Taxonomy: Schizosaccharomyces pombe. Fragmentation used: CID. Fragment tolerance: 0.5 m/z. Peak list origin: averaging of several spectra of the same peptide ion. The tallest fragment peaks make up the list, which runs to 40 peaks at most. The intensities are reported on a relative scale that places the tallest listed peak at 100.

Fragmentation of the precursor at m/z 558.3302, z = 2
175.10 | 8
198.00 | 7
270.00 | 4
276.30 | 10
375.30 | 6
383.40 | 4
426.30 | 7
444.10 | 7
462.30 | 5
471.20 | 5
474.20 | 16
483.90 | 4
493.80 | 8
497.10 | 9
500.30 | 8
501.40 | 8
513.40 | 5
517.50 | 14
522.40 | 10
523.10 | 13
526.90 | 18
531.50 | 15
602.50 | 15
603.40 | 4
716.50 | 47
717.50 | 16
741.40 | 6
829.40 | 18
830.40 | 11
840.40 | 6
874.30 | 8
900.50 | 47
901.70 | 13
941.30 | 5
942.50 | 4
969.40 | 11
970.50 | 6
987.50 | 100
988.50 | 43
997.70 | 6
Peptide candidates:
- KSAINQVVTR (almost certain)
Elemental formula: C47H86N16O15
Theoretical neutral mass: 1114.6459 Da
Intensity explained: 68%
Backbone bonds with an ion: 9 of 9
Explained peaks:
  175.10 y1
  198.00 b2-18
  270.00 b3-17
  276.30 y2
  375.30 y3
  383.40 b4-17
  474.20 y4
  602.50 y5
  603.40 y5 iso1
  716.50 y6
  717.50 y6 iso1
  741.40 b7
  829.40 y7
  830.40 y7 iso1
  840.40 b8
  900.50 y8
  969.40 y9-18
  987.50 y9
  988.50 y9 iso1